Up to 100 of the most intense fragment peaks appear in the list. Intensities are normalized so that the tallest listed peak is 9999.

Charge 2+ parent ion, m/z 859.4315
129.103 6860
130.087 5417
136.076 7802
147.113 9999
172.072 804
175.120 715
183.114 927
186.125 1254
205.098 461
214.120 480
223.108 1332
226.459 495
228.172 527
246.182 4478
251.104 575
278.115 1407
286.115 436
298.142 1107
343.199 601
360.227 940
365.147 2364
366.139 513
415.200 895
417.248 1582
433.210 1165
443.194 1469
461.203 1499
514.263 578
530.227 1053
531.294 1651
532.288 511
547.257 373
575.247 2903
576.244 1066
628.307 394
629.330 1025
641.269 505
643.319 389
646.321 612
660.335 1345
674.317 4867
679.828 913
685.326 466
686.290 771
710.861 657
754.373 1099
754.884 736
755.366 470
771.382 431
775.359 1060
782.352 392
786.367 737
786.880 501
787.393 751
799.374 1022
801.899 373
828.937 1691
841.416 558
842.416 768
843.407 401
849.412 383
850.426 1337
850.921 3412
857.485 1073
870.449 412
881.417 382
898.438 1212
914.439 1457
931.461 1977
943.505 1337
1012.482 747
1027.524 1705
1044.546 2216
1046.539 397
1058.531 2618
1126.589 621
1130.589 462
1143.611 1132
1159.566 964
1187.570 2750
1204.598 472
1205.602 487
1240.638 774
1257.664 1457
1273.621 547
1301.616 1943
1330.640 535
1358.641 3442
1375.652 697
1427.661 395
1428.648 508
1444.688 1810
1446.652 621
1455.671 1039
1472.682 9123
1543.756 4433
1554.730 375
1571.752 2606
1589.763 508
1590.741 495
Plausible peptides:
1. [-17.0265]-QVSYNVIRDENGNVK - 0.99
PTMs: cyclisation to pyroglutamate on the N-terminus
Calculated mass: 1716.8431 Da
Error: +3.1 ppm
Explained intensity: 82%
Bonds covered: 13 of 14
Observed mass: 1716.848 Da
Marked peaks: 129.103: y1-H2O; 130.087: y1-NH3; 136.076: imm Y; 147.113: y1; 172.072: int. NG; 183.114: a2; 186.125: int. NV-CO; 214.120: int. NV; 223.108: int. SY-CO; 228.172: y2-H2O; 246.182: y2; 251.104: int. SY; 278.115: int. YN; 286.115: int. NGN; 298.142: b3; 343.199: y3-NH3; 360.227: y3; 365.147: int. SYN; 417.248: y4; 433.210: a4; 443.194: b4-H2O; 461.203: b4; 514.263: y5-NH3; 531.294: y5; 547.257: a5; 575.247: b5; 629.330: y11++; 646.321: a6; 660.335: y6; 674.317: b6; 679.828: b12++; 710.861: y12++; 754.373: y13++; 775.359: y7; 786.367: b14++; 787.393: b7; 850.426: p-H2O++; 850.921: p-NH3++; 914.439: y8-NH3; 931.461: y8; 943.505: b8; 1027.524: y9-NH3; 1044.546: y9; 1058.531: b9; 1126.589: y10-NH3; 1143.611: y10; 1187.570: b10; 1240.638: y11-NH3; 1257.664: y11; 1273.621: a11; 1301.616: b11; 1330.640: a12; 1358.641: b12; 1444.688: a13; 1455.671: b13-NH3; 1472.682: b13; 1543.756: a14; 1554.730: b14-NH3; 1571.752: b14

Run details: The protease used was trypsin. The spectra were recorded with HCD fragmentation.